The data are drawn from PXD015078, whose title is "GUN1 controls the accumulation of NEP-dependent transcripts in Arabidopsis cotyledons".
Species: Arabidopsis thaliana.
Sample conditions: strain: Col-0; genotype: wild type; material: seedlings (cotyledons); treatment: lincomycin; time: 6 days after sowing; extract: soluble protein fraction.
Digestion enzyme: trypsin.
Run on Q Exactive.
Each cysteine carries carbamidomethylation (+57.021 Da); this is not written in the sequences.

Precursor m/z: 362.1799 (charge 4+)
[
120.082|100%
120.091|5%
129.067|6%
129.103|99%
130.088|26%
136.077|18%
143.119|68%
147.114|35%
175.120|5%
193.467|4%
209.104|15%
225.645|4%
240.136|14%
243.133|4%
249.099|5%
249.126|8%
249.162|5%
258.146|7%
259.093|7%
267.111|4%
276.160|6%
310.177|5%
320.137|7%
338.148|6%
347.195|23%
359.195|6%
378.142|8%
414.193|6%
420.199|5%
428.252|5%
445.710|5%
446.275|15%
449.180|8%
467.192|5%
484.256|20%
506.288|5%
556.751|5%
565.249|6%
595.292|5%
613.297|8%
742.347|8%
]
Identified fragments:
ion	m/z
y1 +K	147.11
y2 +E	276.16
y3 +A	347.20
y4 +H	484.26
y5 +E	613.30
y6 +E	742.35
b4	428.25
y1-H2O	129.10
y1-NH3	130.09
y2-H2O	258.15
y5-H2O	595.29
y9-H2O^2	565.25
a2	143.12
int(HA)	209.10
int(EH-H2O)	249.10
int(EE)	259.09
int(EH)	267.11
int(EHA-H2O)	320.14
int(EHA)	338.15
int(EEHA)	467.19
immonium F	120.08
Best hit: GLKEEFEEHAEK
Assignment confidence: 99%
Modified residues: none
Intensity explained: 77%
Bonds covered: 7 of 11
Protein's organism: Arabidopsis thaliana
Order taken from the database: G1-E4, E5-F6